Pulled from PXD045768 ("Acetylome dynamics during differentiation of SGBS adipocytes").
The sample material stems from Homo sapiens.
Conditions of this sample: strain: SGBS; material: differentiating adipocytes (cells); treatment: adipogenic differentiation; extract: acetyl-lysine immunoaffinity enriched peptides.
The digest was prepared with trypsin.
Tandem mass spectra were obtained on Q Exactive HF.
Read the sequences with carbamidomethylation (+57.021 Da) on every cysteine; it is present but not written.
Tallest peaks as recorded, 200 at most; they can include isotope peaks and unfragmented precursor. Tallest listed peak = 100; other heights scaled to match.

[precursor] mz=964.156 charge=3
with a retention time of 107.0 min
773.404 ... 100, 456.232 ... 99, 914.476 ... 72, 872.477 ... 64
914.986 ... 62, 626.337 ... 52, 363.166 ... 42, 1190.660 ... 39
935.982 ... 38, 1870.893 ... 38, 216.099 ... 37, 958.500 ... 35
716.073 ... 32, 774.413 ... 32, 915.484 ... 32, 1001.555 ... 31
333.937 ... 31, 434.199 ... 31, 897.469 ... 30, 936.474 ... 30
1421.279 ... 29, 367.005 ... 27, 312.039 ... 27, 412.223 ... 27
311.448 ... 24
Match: NTFAEVTGLSPGVTYYFK[Acetyl]VFAVSHGR via the M+1 peak
Confidence: fairly high
Not ruled out: none found
Modifications: acetylation on K18; Elemental formula: C135H197N33O38; Bond coverage: 7 of 25; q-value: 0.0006; Source protein: Fibronectin (FN1, P02751); Location: 959-984; Organism: Homo sapiens; Residues whose order the peaks leave open: N1-T2, E5-K18, A21-V22, S23-R26
Fragment annotation: 773.404 -> y7, 456.232 -> y4, 872.477 -> y8, 626.337 -> y6, 363.166 -> b3, 216.099 -> b2, 774.413 -> y7 M+1, 434.199 -> b4